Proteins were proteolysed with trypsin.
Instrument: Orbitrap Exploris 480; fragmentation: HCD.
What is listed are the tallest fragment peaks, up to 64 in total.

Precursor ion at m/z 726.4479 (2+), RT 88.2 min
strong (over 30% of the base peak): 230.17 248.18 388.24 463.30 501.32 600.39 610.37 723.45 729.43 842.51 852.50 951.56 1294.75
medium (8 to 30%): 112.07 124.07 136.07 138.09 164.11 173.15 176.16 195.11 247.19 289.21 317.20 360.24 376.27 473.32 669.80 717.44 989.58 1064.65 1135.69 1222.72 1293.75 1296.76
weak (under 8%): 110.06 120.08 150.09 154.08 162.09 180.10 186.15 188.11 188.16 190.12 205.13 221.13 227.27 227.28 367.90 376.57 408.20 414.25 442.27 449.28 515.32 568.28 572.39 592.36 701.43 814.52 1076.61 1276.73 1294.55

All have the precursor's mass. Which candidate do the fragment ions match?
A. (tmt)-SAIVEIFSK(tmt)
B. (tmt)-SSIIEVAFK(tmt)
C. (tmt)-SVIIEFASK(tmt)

(tmt)-SAIVEIFSK(tmt), option A. Matched ions (b and y): 16 for A, 4 for B and 6 for C.

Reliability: confident
Identified fragments: imm(F) (120.08) | cleaved tag (230.17) | a_1 (289.21) | b_1 (317.20) | a_2 (360.24) | y_1 (376.27) | b_2 (388.24) | y_2 (463.30) | a_3 (473.32) | b_3 (501.32) | a_4 (572.39) | y_3-H2O (592.36) | b_4 (600.39) | y_3 (610.37) | a_5 (701.43) | p-H2O++ (717.44) | y_4 (723.45) | b_5 (729.43) | a_6 (814.52) | b_6 (842.51) | y_5 (852.50) | y_6 (951.56) | b_7 (989.58) | y_7 (1064.65) | b_8 (1076.61) | y_8 (1135.69)